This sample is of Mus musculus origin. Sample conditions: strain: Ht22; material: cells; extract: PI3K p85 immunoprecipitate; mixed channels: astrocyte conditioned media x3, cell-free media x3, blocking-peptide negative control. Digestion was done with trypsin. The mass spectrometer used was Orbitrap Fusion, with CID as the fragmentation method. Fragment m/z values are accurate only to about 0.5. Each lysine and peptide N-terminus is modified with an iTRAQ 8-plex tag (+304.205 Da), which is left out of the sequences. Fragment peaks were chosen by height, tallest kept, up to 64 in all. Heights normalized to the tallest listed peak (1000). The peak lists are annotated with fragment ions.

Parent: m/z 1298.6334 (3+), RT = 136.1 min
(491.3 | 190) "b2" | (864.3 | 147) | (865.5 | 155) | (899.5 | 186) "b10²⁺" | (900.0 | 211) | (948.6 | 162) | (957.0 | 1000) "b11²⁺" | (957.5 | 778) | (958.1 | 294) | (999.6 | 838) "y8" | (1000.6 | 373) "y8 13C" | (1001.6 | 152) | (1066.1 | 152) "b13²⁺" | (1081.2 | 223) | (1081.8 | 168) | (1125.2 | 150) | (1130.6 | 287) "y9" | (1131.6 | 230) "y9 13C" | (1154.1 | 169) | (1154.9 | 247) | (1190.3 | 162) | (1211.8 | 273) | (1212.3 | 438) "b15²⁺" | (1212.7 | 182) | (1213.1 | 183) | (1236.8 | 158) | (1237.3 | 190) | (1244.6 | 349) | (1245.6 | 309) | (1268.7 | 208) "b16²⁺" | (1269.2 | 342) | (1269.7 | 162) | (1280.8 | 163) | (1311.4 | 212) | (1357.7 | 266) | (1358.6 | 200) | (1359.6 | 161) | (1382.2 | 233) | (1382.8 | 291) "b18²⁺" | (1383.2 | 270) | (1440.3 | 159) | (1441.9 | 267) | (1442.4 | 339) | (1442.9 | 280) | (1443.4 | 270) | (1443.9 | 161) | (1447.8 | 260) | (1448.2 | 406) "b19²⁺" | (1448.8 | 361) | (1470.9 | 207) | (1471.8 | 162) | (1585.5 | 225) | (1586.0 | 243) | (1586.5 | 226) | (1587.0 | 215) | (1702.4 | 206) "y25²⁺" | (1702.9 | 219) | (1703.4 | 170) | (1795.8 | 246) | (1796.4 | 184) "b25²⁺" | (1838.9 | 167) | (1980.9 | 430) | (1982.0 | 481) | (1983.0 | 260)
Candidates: {"ADNNFNKEQQN[+0.9840]AFYEILN[+0.9840]MPNLNEEQR": "less likely, 15%", "ADNNFNKEQQN[+0.9840]AFYEILNMPNLN[+0.9840]EEQR": "less likely, 5%", "ADNNFNKEQQN[+0.9840]AFYEILNMPNLNEEQ[+0.9840]R": "less likely, 5%", "ADNNFNKEQQN[+0.9840]AFYEILNMPN[+0.9840]LNEEQR": "less likely, 5%"}
These differ only in where the modification sits.
Precursor neutral mass: 3892.878 Da